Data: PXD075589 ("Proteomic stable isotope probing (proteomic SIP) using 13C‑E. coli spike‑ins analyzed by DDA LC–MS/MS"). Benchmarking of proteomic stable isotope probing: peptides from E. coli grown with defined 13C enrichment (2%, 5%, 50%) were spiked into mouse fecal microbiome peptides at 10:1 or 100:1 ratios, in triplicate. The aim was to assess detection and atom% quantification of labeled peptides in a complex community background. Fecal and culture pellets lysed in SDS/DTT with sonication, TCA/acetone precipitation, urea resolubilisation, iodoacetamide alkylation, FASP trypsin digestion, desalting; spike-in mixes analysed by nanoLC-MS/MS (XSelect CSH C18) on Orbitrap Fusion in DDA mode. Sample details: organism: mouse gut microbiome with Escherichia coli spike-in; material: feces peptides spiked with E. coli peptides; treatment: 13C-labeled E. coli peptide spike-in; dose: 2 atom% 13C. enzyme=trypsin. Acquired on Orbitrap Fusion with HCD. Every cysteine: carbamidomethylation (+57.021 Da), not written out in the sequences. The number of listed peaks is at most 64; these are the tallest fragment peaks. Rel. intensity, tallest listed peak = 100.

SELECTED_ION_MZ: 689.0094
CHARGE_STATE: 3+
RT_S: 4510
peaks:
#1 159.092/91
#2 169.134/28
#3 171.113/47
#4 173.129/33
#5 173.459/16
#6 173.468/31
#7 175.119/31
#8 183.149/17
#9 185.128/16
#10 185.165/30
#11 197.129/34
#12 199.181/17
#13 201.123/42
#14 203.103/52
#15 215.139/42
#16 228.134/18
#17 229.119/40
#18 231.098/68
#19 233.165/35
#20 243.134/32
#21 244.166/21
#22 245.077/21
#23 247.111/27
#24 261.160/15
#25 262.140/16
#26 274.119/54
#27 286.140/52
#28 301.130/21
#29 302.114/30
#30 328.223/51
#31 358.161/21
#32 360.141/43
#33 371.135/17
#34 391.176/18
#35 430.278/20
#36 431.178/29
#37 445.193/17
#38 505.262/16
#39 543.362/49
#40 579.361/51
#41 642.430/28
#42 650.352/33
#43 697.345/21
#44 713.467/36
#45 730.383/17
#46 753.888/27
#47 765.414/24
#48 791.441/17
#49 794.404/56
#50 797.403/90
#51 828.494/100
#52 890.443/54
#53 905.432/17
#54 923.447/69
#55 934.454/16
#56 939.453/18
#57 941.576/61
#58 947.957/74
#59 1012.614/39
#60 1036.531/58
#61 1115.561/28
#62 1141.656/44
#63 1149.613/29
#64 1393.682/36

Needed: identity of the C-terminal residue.
K, lysine.

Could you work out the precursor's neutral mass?
Applying (m/z − 1.00728) × 3 yields 2064.006 Da.

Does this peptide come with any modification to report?
No reportable modification.

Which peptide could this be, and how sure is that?
GLDWSIDELLEGSPYKDK - 0.99

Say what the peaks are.
- immonium W, 159.092
- y14^2+, 797.403
- y16^2+, 947.957
- y8, 923.447
- y9, 1036.531
- y7, 794.404
- y15^2+, 890.443
- b3, 286.140
- b2, 171.113
- y12, 1393.682
- y5, 650.352
- y10, 1149.613
- y13^2+, 753.888
- y12^2+, 697.345
- int(IDE), 358.161
- int(SIDE), 445.193
- y8-18, 905.432
- y2, 262.140

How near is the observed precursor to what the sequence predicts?
m/z (calc) = 689.0090; error = +0.6 ppm.

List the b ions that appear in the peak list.
b2 and b3.

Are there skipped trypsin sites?
Yes; the enzyme missed 1, after K16.